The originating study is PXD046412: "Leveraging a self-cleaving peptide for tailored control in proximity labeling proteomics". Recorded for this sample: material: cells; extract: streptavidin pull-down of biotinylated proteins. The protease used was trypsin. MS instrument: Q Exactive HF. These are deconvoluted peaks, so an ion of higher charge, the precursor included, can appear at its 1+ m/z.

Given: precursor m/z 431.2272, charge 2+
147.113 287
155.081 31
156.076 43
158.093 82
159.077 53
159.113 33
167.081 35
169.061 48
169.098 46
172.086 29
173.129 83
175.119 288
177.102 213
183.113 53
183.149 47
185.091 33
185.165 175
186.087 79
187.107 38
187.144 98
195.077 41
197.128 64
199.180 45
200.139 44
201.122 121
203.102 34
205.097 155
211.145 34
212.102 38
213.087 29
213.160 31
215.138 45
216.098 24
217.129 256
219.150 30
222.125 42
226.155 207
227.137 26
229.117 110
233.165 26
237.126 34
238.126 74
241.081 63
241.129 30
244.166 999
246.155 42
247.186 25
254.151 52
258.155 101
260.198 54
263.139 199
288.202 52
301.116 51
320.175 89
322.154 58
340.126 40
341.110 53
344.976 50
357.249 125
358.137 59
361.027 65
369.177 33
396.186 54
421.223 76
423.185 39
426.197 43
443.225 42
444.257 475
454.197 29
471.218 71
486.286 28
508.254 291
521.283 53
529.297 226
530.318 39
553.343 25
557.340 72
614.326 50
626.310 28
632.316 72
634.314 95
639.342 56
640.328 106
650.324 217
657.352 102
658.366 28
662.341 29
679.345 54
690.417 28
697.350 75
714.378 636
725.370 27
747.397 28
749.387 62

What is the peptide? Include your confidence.
FGQGDLPK
Reliability: 0.99

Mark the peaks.
147.113: y1, 177.102: a2, 205.097: b2, 226.155: y2-H2O, 227.137: y2-NH3, 244.166: y2, 301.116: int. QGD, 320.175: y6-H2O(2+), 357.249: y3, 358.137: int. GQGD, 529.297: y5, 639.342: y6-H2O, 640.328: y6-NH3, 657.352: y6, 697.350: y7-NH3, 714.378: y7

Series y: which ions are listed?
y1, y2, y3, y5, y6 and y7.

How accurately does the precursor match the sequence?
theoretical_mz=431.2269; error=+0.7 ppm.

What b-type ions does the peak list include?
b2.

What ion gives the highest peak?
The peak at m/z 244.166 belongs to y2, i.e. the last 2 residues (PK), charge 1+.